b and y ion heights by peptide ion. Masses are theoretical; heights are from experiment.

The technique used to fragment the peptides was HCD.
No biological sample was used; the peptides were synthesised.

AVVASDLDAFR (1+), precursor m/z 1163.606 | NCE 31
171.113 = 34 b(2)
175.119 = 266 y(1)
270.181 = 101 b(3)
322.187 = 69 y(2)
341.218 = 63 b(4)
393.224 = 1000 y(3)
428.250 = 21 b(5)
508.251 = 75 y(4)
543.277 = 73 b(6)
621.336 = 773 y(5)
656.361 = 36 b(7)
736.362 = 48 y(6)
771.388 = 55 b(8)
823.394 = 29 y(7)
842.425 = 49 b(9)
894.432 = 17 y(8)
989.494 = 19 b(10)
993.500 = 19 y(9)

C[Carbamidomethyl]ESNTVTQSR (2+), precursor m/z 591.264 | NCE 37
175.119 = 200 y(1)
262.151 = 175 y(2)
290.081 = 489 b(2)
377.113 = 292 b(3)
390.210 = 203 y(3)
491.257 = 737 y(4)
590.326 = 524 y(5)
691.373 = 657 y(6)
805.416 = 400 y(7)
892.448 = 1000 y(8)
1021.491 = 72 y(9)

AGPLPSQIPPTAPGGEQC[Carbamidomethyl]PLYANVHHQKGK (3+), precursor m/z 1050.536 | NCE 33
129.066 = 19 b(2)
147.113 = 16 y(1)
204.134 = 21 y(2)
226.119 = 313 b(3)
332.229 = 27 y(3)
339.203 = 83 b(4)
460.288 = 39 y(4)
523.287 = 52 b(6)
597.347 = 139 y(5)
651.346 = 72 b(7)
696.381 = 44 y(12)^2
734.406 = 84 y(6)
764.430 = 174 b(8)
833.474 = 32 y(7)
840.425 = 22 y(14)^2
947.517 = 60 y(8)
1010.495 = 213 y(18)^2
1018.554 = 78 y(9)
1046.013 = 33 y(19)^2
1130.620 = 44 b(12)
1145.063 = 85 y(21)^2
1181.617 = 43 y(10)
1193.590 = 1000 y(22)^2
1250.132 = 27 y(23)^2
1391.754 = 114 y(12)
1406.203 = 59 y(26)^2
1551.785 = 32 y(13)

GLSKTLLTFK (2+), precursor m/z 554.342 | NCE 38
147.113 = 940 y(1)
171.113 = 539 b(2)
258.145 = 117 b(3)
294.181 = 885 y(2)
386.240 = 87 b(4)
395.229 = 847 y(3)
407.755 = 10 b(8)^2
425.773 = 93 y(7)^2
469.289 = 222 y(8)^2
487.287 = 178 b(5)
508.313 = 473 y(4)
525.832 = 31 y(9)^2
600.372 = 239 b(6)
621.397 = 404 y(5)
713.456 = 161 b(7)
722.445 = 1000 y(6)
814.503 = 59 b(8)
850.540 = 228 y(7)
937.572 = 473 y(8)
961.572 = 10 b(9)

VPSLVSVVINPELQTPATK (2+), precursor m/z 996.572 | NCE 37
147.113 = 326 y(1)
197.128 = 464 b(2)
248.160 = 268 y(2)
284.160 = 566 b(3)
397.245 = 1000 b(4)
416.250 = 982 y(4)
496.313 = 206 b(5)
517.298 = 469 y(5)
583.345 = 289 b(6)
645.357 = 148 y(6)
758.441 = 162 y(7)
984.536 = 582 y(9)
1098.579 = 302 y(10)
1211.663 = 150 y(11)

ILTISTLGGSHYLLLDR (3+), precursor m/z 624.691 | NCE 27
175.119 = 51 y(1)
227.175 = 281 b(2)
290.146 = 23 y(2)
328.223 = 99 b(3)
403.230 = 52 y(3)
441.307 = 9 b(4)
465.264 = 13 y(7)^2
516.314 = 54 y(4)
537.291 = 29 y(9)^2
565.801 = 134 y(10)^2
622.338 = 88 b(12)^2
622.343 = 88 y(11)^2
629.387 = 43 b(6)
629.398 = 43 y(5)
672.867 = 145 y(12)^2
716.383 = 626 y(13)^2
772.925 = 274 y(14)^2
792.461 = 46 y(6)
823.449 = 1000 y(15)^2
879.991 = 142 y(16)^2
929.520 = 41 y(7)
1016.552 = 21 y(8)
1073.574 = 41 y(9)
1130.595 = 164 y(10)
1243.668 = 45 b(12)
1243.679 = 45 y(11)
1344.727 = 11 y(12)
1431.759 = 35 y(13)

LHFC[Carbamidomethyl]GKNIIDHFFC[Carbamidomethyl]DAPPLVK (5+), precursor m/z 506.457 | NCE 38
147.113 = 645 y(1)
228.663 = 65 y(4)^2
246.181 = 731 y(2)
251.150 = 1000 b(2)
277.189 = 379 y(5)^2
359.265 = 99 y(3)
398.219 = 247 b(3)
429.208 = 124 b(7)^2
445.892 = 165 b(11)^3
456.318 = 895 y(4)
485.750 = 77 b(8)^2
553.371 = 906 y(5)
599.805 = 89 b(10)^2
615.271 = 83 b(5)
635.624 = 59 b(15)^3
668.335 = 384 b(11)^2
741.869 = 119 b(12)^2
743.366 = 144 b(6)
857.409 = 55 b(7)
1085.504 = 134 b(18)^2
1198.604 = 56 b(10)

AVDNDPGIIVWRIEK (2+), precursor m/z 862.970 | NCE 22
147.113 = 32 y(1)
171.113 = 17 b(2)
276.155 = 25 y(2)
389.239 = 18 y(3)
515.210 = 976 b(5)
545.341 = 63 y(4)
605.869 = 687 y(10)^2
720.404 = 364 y(12)^2
731.420 = 106 y(5)
777.917 = 210 y(13)^2
782.368 = 112 b(8)
789.917 = 104 b(14)^2
827.452 = 24 y(14)^2
830.488 = 166 y(6)
895.452 = 80 b(9)
943.572 = 129 y(7)
994.520 = 36 b(10)
1180.600 = 32 b(11)
1210.731 = 1000 y(10)

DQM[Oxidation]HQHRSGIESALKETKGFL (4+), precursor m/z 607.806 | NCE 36
132.102 = 1000 y(1)
244.093 = 633 b(2)
279.170 = 280 y(2)
336.192 = 42 y(3)
391.128 = 159 b(3)
411.740 = 424 y(7)^2
445.867 = 102 b(11)^3
464.287 = 333 y(4)
468.282 = 153 y(8)^2
474.877 = 47 b(12)^3
475.206 = 109 b(7)^2
528.187 = 77 b(4)
536.251 = 62 b(14)^3
545.974 = 89 y(15)^3
547.233 = 198 b(9)^2
547.316 = 93 y(10)^2
565.334 = 325 y(5)
591.660 = 167 y(16)^3
603.775 = 379 b(10)^2
621.964 = 83 b(16)^3
634.346 = 186 y(17)^3
656.246 = 94 b(5)
668.297 = 470 b(11)^2
680.032 = 299 y(18)^3
694.377 = 546 y(6)
698.345 = 156 b(18)^3
711.813 = 504 b(12)^2
717.352 = 181 b(19)^3
729.044 = 117 y(19)^3
747.331 = 654 b(13)^2
766.375 = 95 b(20)^3
803.873 = 265 b(14)^2
822.472 = 445 y(7)

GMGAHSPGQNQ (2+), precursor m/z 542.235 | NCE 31
147.076 = 969 y(1)
189.069 = 335 b(2)
246.091 = 111 b(3)
261.119 = 737 y(2)
317.128 = 25 b(4)
348.150 = 12 b(8)^2
384.175 = 38 y(7)^2
389.178 = 25 y(3)
412.179 = 113 b(9)^2
454.187 = 349 b(5)
469.201 = 144 b(10)^2
513.725 = 11 y(10)^2
541.219 = 953 b(6)
543.252 = 279 y(5)
630.284 = 75 y(6)
638.271 = 89 b(7)
695.293 = 301 b(8)
767.343 = 127 y(7)
823.352 = 1000 b(9)
838.380 = 17 y(8)
895.402 = 192 y(9)
937.394 = 462 b(10)

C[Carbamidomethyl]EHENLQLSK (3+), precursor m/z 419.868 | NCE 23
147.113 = 254 y(1)
174.118 = 21 y(3)^2
214.073 = 27 b(3)^2
234.145 = 431 y(2)
238.147 = 42 y(4)^2
278.595 = 84 b(4)^2
294.689 = 158 y(5)^2
335.616 = 488 b(5)^2
347.229 = 1000 y(3)
392.158 = 422 b(6)^2
416.232 = 29 y(7)^2
427.139 = 181 b(3)
456.187 = 266 b(7)^2
475.287 = 684 y(4)
484.762 = 92 y(8)^2
549.283 = 81 y(9)^2
556.182 = 97 b(4)
588.372 = 191 y(5)
670.225 = 706 b(5)
702.414 = 77 y(6)
783.309 = 262 b(6)
911.368 = 122 b(7)

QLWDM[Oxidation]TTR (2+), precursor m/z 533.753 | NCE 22
175.119 = 130 y(1)
242.150 = 347 b(2)
276.167 = 146 y(2)
320.142 = 30 y(5)^2
377.214 = 267 y(3)
413.182 = 989 y(6)^2
428.229 = 56 b(3)
469.724 = 66 y(7)^2
524.250 = 385 y(4)
543.256 = 19 b(4)
639.277 = 895 y(5)
825.356 = 1000 y(6)
938.440 = 57 y(7)

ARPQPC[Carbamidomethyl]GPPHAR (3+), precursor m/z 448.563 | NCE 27
175.119 = 61 y(1)
192.111 = 17 y(3)^2
227.132 = 73 b(4)^2
228.146 = 151 b(2)
240.638 = 55 y(4)^2
246.156 = 79 y(2)
275.658 = 190 b(5)^2
289.164 = 453 y(5)^2
317.675 = 143 y(6)^2
325.198 = 17 b(3)
355.674 = 75 b(6)^2
383.215 = 116 y(3)
384.185 = 170 b(7)^2
397.690 = 11 y(7)^2
432.711 = 55 b(8)^2
446.216 = 350 y(8)^2
453.257 = 1000 b(4)
480.268 = 853 y(4)
549.767 = 40 b(10)^2
550.310 = 13 b(5)
558.772 = 57 y(10)^2
577.320 = 512 y(5)
585.285 = 20 b(11)^2
634.342 = 773 y(6)
636.823 = 13 y(11)^2
710.340 = 96 b(6)
767.362 = 543 b(7)
794.373 = 157 y(7)
891.425 = 140 y(8)

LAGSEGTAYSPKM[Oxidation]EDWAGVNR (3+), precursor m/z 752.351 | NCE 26
175.119 = 140 y(1)
185.128 = 446 b(2)
242.150 = 172 b(3)
329.182 = 79 b(4)
445.252 = 133 y(4)
516.289 = 131 y(5)
659.814 = 280 y(11)^2
702.368 = 206 y(6)
703.330 = 198 y(12)^2
719.830 = 74 b(14)^2
784.862 = 266 y(13)^2
820.380 = 286 y(14)^2
870.904 = 175 y(15)^2
899.415 = 539 y(16)^2
963.936 = 224 y(17)^2
1007.452 = 220 y(18)^2
1035.963 = 1000 y(19)^2
1071.481 = 395 y(20)^2